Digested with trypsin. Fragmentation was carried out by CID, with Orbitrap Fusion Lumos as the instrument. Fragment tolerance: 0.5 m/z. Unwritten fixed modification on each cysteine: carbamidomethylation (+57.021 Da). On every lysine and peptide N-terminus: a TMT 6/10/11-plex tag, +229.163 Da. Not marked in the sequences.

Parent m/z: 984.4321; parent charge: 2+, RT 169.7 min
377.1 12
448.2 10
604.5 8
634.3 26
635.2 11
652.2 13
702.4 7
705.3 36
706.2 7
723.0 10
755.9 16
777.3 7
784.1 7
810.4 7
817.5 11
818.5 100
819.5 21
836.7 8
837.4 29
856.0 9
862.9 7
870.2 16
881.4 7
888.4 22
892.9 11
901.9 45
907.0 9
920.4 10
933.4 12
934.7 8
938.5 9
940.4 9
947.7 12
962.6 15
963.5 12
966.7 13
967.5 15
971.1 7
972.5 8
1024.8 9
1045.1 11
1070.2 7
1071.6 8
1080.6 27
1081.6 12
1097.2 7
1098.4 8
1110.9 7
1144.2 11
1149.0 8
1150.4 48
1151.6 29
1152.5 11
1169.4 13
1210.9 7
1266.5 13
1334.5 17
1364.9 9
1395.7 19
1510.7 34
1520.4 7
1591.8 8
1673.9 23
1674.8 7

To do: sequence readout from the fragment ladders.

In neutral form, the 2+ precursor at m/z 984.4321 has a mass of 1966.850 Da.

We read the y series from the C-terminus, starting from water plus a proton (19.018):
y 702.4: +683.4 = residues left unassigned
y 817.5: +115.1 = D
y 888.4: +70.9 = A
y 1150.4: +262.0 = perhaps D + F, or D + M(+15.99), or M + M, or V + Y (order unknown)
y 1334.5: +184.1 = perhaps A + L/I, or P + S (order unknown)
y 1520.4: +185.9 = W
y 1591.8: +71.4 = A
From: last y ion; to: whole peptide (MH+); difference: 376.1 = F with the terminal +229.16

b series, read from the N-terminus, beginning at a proton (1.007):
b1 377.1: +376.1 = F with the terminal +229.16
b2 448.2: +71.1 = A
b3 634.3: +186.1 = W
b4 705.3: +71.0 = A
b5 818.5: +113.2 = L/I
b6 933.4: +114.9 = D
b7 1080.6: +147.2 = tentatively F, or M(+15.99)
b 1266.5: +185.9 = perhaps W, or A + D, or E + G, or S + V (order unknown)
b 1395.7: +129.2 = E
b 1510.7: +115.0 = D
b 1673.9: +163.2 = Y
From the last b ion to the whole peptide (MH+ - H2O): 275.9 = perhaps E + F, or E + M(+15.99), or L/I + Y (order unknown)

These steps get as far as FAWALD{147.2}ADEDY{275.9}, leaving the gaps open. Mass does not tell L from I, so L stands for either.

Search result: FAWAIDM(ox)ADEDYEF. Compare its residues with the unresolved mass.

- M(ox): calculated 147.035, observed 147.2
- EF: calculated 276.111, observed 275.9
Its calculated mass is 1966.850 Da, and the precursor gives 1966.850.

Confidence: very strong
Assignments: 702.4 = y5, 817.5 = y6, 888.4 = y7, 1150.4 = y9, 1334.5 = y11, 1520.4 = y12, 1591.8 = y13, 377.1 = b1, 448.2 = b2, 634.3 = b3, 705.3 = b4, 818.5 = b5, 933.4 = b6, 1080.6 = b7, 1266.5 = b9, 1395.7 = b10, 1510.7 = b11, 1673.9 = b12, 635.2 = b3 isotope, 706.2 = b4 isotope, 819.5 = b5 isotope, 1081.6 = b7 isotope, 1674.8 = b12 isotope